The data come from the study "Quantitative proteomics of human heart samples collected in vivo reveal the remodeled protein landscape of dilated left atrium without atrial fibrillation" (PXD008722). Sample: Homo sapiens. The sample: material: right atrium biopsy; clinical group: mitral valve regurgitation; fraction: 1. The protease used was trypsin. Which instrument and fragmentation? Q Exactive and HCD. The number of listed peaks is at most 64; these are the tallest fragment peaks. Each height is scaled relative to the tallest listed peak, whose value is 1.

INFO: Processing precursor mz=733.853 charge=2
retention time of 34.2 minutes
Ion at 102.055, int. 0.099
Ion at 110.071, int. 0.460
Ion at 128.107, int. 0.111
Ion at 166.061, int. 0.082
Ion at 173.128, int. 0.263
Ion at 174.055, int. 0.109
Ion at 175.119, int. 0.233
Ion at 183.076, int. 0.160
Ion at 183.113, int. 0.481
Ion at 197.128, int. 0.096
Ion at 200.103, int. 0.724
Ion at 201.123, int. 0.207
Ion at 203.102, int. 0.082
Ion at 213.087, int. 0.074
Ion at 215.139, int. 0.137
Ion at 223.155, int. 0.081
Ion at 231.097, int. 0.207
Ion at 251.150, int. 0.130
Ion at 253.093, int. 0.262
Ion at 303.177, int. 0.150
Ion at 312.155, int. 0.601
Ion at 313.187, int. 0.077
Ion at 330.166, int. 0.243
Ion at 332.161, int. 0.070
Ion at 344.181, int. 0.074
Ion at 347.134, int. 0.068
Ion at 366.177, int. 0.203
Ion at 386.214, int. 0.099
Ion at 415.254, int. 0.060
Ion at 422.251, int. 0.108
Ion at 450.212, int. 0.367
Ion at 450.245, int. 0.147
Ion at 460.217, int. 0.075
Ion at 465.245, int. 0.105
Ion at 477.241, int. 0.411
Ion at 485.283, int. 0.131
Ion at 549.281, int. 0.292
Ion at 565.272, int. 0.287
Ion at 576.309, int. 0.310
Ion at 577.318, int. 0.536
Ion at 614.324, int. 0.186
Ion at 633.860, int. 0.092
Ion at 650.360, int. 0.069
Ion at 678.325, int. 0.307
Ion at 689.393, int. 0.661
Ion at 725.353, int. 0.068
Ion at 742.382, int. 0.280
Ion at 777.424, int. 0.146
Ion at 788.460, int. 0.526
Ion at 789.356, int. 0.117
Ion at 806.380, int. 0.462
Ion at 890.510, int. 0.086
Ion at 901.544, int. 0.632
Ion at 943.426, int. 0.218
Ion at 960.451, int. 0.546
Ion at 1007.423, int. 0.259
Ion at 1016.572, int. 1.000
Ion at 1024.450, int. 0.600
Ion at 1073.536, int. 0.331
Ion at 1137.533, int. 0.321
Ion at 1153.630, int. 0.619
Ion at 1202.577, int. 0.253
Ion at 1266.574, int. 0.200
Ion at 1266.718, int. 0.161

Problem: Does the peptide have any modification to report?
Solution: Yes - dioxidation on W5 and oxidation on M9.

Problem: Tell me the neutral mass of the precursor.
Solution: It comes to 1465.691 Da, via (m/z − 1.00728) × 2.

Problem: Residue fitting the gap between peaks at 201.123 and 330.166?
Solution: Subtraction gives 129.043, which matches the residue mass of glutamate (E) (129.043).

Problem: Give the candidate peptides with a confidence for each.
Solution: VTEIW[Dioxidation]QEVM[Oxidation]QR - 0.90

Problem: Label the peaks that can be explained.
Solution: 102.055 (E immonium); 173.128 (a2); 175.119 (y1); 183.113 (b2-H2O); 201.123 (b2); 303.177 (y2); 312.155 (b3-H2O); 330.166 (b3); 344.181 (internal-TEI); 386.214 (y3-CH4SO); 450.212 (y3); 460.217 (internal-IW[Dioxidation]Q); 485.283 (y4-CH4SO); 549.281 (y4); 614.324 (y5-CH4SO); 678.325 (y5); 742.382 (y6-CH4SO); 789.356 (y6-NH3); 806.380 (y6); 960.451 (y7-CH4SO); 1007.423 (y7-NH3); 1024.450 (y7); 1073.536 (y8-CH4SO); 1137.533 (y8); 1202.577 (y9-CH4SO); 1266.574 (y9)

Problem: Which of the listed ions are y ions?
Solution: y1, y2, y3, y4, y5, y6, y7, y8 and y9.

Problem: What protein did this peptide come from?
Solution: Extracellular superoxide dismutase [Cu-Zn] (SOD3, P08294), residues 42 to 52.

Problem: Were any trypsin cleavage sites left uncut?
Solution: No.

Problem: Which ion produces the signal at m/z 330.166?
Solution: That peak, m/z 330.166, is b3: the first 3 residues (VTE), charge 1+.